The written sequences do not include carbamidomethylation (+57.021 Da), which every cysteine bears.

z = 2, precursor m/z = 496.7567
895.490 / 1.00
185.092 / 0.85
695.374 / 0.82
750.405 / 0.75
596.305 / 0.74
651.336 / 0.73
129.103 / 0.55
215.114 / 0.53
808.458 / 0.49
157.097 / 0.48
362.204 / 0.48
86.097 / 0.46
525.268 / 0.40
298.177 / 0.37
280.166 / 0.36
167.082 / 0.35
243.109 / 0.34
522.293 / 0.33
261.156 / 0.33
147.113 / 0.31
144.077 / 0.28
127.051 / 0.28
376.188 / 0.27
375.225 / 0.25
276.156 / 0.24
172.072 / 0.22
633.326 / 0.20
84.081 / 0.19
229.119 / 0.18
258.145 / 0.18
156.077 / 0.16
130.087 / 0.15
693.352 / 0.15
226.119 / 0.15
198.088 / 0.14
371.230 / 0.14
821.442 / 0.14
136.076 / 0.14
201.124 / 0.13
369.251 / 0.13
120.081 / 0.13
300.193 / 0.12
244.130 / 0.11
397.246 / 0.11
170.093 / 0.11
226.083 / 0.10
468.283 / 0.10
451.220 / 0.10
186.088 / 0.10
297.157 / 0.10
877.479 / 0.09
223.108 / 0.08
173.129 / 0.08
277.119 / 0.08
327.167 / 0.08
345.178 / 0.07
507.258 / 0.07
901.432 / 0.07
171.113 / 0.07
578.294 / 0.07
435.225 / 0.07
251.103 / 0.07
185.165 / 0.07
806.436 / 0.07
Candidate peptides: {"[Acetyl]-EAKYPTNK": "80%", "[Acetyl]-EAKPYTNK": "15%"}
Measured neutral mass: 991.499 Da
Fragment matches, taking the likeliest candidate: 84.081 (imm(K-NH3)), 129.103 (y1-H2O), 130.087 (y1-NH3), 136.076 (imm(Y)), 147.113 (y1), 244.130 (y2-NH3), 261.156 (y2), 345.178 (y3-NH3), 362.204 (y3)

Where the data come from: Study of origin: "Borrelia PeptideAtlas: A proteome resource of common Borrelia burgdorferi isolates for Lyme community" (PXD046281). The sample was prepared from Borreliella burgdorferi. Conditions of this sample: run type: fraction series; strain: B31-5A4; extract: total proteome, high pH reversed-phase fractionation; fraction: fraction 6.